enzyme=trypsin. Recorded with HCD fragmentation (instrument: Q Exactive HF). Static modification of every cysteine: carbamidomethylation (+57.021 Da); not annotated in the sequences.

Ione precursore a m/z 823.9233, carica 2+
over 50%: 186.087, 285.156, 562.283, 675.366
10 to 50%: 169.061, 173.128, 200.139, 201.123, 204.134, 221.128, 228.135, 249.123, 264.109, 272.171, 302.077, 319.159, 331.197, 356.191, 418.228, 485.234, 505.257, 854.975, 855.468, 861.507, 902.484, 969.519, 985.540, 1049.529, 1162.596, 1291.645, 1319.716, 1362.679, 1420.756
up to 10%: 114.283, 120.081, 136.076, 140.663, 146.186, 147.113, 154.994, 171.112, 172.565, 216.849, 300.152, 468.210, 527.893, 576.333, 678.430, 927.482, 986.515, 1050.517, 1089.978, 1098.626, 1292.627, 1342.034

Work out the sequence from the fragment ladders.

The 2+ precursor ion, m/z 823.9233, has neutral mass 1645.832 Da.

Series: y; read from: C-terminus; start: water plus a proton (19.018):
y1 147.113: +128.095 = K
y2 204.134: +57.021 = G
y3 319.159: +115.025 = D
y4 418.228: +99.069 = V
y5 505.257: +87.029 = S
y6 562.283: +57.026 = G
y7 675.366: +113.083 = L/I
y9 902.484: +227.118 = a gap that may be L/I + N, or Q + V (this step gives no order)
y10 1049.529: +147.045 = M(+15.99)
y11 1162.596: +113.067 = L/I
y12 1291.645: +129.049 = E
y13 1362.679: +71.034 = A
From the last y ion to the whole peptide (MH+): 284.16 = a gap that may be Q + R (this step gives no order)

From the N-terminus, the b series, with one proton (1.007) as its origin:
b2 186.087: +185.080 = a gap that may be A + N, or G + Q (this step gives no order)
b3 285.156: +99.069 = V
b4 356.191: +71.035 = A
b5 485.234: +129.043 = E

Sequence with mass gaps: {185.080}VAELM[Oxidation]{227.118}LGSVDGK. L stands for leucine or isoleucine, which have the same mass.

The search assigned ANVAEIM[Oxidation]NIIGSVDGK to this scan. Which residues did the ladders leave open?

- AN: calculated 185.080, observed 185.080
- NI: calculated 227.127, observed 227.118
Whole peptide: calculated 1645.835 Da, measured 1645.832.

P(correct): 0.99
Fragment ions: 186.087 b2, 285.156 b3, 562.283 y6, 675.366 y7, 1049.529 y10, 1291.645 y12, 200.139 int. NI-CO, 319.159 y3, 1362.679 y13, 902.484 y9, 485.234 b5, 1162.596 y11, 204.134 y2, 418.228 y4, 228.135 int. NI, 505.257 y5, 169.061 b2-NH3, 356.191 b4, 300.152 int. VAE, 468.210 b5-NH3, 147.113 y1, 171.112 int. VA